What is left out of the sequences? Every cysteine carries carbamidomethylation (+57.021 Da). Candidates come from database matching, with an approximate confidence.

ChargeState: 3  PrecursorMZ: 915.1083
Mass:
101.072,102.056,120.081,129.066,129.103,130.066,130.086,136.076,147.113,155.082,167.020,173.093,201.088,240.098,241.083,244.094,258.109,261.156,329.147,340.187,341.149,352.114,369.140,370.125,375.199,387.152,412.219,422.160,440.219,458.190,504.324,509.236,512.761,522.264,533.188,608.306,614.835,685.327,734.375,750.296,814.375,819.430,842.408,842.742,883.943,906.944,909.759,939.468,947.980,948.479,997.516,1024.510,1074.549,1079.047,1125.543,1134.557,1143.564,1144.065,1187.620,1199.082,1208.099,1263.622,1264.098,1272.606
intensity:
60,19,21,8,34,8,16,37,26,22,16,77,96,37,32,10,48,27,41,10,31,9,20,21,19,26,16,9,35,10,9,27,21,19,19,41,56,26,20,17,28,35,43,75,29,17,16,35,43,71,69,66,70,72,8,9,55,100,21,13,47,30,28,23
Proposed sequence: AEQEEYVQEGIRWTPIEYFNNK
Assignment confidence: tentative
Not ruled out: AEQEEYVQEGIRWTPIQ(deam)YFNNK (tentative)
Precursor neutral mass: 2742.303 Da
Assigned peaks for the leading candidate: 101.07 imm(Q), 102.06 imm(E), 120.08 imm(F), 129.10 y1-H2O, 130.09 y1-NH3, 136.08 imm(Y), 147.11 y1, 173.09 a2, 201.09 b2, 240.10 int EQ-H2O, 258.11 int EQ, 261.16 y2, 329.15 b3, 340.19 int PIE, 369.14 int EQE-H2O, 375.20 y3, 387.15 int EQE, 422.16 int EEY, 458.19 b4, 512.76 y8^2, 522.26 y4, 685.33 y5, 734.38 y11^2, 750.30 b6, 814.38 y6, 819.43 y13^2, 883.94 y14^2, 939.47 y15-NH3^2, 947.98 y15^2, 948.48 y15^2 13C, 997.52 y16^2, 1024.51 y8, 1079.05 y17^2, 1134.56 y18-H2O^2, 1143.56 y18^2, 1144.07 y18^2 13C, 1199.08 y19-H2O^2, 1208.10 y19^2

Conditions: Organism: Homo sapiens. Experimental condition: material: colorectal tissue, microdissected cells (FFPE); clinical group: normal mucosa. Proteolysis: trypsin. Fragmentation technique: HCD.